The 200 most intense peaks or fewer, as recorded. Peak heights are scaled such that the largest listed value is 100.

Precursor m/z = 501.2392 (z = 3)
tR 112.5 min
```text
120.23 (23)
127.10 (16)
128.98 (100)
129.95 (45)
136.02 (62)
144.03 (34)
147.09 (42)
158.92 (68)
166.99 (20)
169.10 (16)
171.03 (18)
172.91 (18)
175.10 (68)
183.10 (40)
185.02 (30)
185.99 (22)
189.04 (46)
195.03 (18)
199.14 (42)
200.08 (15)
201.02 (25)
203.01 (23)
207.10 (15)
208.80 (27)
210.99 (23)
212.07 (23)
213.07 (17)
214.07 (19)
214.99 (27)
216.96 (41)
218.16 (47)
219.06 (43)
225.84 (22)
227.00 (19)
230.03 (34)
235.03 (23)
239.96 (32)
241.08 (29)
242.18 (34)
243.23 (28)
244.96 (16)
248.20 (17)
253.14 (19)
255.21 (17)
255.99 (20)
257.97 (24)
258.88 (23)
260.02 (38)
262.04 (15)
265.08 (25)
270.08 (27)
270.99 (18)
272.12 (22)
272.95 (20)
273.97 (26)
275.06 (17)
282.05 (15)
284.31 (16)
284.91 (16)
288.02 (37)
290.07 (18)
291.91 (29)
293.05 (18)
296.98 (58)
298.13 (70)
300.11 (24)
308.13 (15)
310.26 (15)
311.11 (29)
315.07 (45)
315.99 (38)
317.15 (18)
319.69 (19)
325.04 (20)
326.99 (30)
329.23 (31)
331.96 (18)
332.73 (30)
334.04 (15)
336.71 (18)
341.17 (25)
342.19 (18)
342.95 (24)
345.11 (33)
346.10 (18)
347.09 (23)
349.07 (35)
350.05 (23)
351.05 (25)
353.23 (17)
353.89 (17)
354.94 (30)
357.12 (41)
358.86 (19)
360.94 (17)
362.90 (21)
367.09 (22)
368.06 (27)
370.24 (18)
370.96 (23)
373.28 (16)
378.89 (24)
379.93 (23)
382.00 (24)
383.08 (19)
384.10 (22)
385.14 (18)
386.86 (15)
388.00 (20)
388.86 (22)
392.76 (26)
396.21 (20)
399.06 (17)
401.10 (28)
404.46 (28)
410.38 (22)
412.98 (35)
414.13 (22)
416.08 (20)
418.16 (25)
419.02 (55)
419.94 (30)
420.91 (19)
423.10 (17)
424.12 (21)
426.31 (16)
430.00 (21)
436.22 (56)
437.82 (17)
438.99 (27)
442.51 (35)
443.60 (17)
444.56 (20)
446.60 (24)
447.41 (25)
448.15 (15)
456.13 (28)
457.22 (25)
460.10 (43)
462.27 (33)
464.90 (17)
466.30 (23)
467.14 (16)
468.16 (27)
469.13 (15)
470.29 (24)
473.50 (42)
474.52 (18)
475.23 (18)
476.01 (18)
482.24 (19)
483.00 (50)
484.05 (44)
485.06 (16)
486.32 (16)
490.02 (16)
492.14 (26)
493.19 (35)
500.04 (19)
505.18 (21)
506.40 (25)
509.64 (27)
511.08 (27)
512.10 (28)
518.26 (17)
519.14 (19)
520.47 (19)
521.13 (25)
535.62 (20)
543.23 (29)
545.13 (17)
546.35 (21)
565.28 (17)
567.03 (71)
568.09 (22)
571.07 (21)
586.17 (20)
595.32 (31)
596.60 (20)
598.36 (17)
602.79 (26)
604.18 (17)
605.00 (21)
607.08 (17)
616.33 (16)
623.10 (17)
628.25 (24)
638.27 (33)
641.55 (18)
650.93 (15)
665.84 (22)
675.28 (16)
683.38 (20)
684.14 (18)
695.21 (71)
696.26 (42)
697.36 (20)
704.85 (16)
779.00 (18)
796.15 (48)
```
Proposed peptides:
1) DTVFSGVTGAMSMAK (firm, 99%)
Modifications: none | Molecular formula: C63H104N16O22S2 | Matched intensity: 12% | Protein's organism: Homo sapiens | Observed mass: 1500.696 Da | Stretches of unproven order: D1-T2, V3-G6
Peak annotations: 147.09 (y1); 218.16 (y2); 349.07 (y3); 436.22 (y4); 567.03 (y5); 638.27 (y6); 695.21 (y7); 796.15 (y8); 216.96 (b2); 607.08 (b6); 189.04 (a2); 288.02 (a3); 568.09 (y5 isotope); 696.26 (y7 isotope)

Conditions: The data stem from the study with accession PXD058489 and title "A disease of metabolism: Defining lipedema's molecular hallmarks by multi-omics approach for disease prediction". The sample was prepared from Homo sapiens. Conditions of this sample: run type: fraction series; material: subcutaneous adipose tissue; fraction: gel slice 1. Protease for the digest: trypsin. Source instrument: Orbitrap Fusion Lumos. Low-resolution MS/MS; allow 0.5 m/z on fragment masses.